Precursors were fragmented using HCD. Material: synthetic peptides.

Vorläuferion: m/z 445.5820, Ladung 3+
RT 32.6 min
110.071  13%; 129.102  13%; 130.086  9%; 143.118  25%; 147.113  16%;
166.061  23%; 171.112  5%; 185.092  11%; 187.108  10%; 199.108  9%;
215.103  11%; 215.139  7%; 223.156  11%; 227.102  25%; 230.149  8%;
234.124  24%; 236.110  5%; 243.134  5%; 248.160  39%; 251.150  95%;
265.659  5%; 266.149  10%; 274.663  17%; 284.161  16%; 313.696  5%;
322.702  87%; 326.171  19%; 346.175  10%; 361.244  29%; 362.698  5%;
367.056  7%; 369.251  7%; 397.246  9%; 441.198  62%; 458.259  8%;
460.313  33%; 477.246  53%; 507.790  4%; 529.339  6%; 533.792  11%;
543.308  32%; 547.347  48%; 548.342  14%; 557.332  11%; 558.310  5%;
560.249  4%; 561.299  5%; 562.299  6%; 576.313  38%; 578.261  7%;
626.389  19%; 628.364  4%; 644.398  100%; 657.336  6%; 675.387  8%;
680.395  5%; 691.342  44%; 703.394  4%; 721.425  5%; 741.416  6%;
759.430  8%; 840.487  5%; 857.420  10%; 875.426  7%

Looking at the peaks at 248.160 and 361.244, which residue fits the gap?
Observed 113.084, residue mass 113.084, matched to leucine or isoleucine (L/I).

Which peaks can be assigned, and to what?
ion	m/z
y1 +K	147.113
y2 +T	248.160
y3 +I	361.244
y4 +V	460.313
y5 +S	547.347
y6 +P	644.398
y6++	322.702
y7 +D	759.430
b2 +IH	251.150
b4 +PE	477.246
b5 +V	576.313
b6 +D	691.342
b6++	346.175
b8 +PS	875.426
y1-H2O	129.102
y1-NH3	130.086
y2-H2O	230.149
y5-H2O	529.339
y6-H2O	626.389
y6-H2O++	313.696
y7-H2O	741.416
y8-H2O	840.487
y10-H2O++	533.792
b8-H2O	857.420
a2	223.156
int PS	185.092
int SV	187.108
int PE-CO	199.108
int VD	215.103
int IT	215.139
int PE	227.102
int PSV-H2O	266.149
int PSV	284.161
int PEV	326.171
int PSVI	397.246
int PEVD	441.198
imm(H)	110.071

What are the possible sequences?
IHPEVDPSVITK [99%]

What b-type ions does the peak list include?
b2, b4, b5, b6 and b8.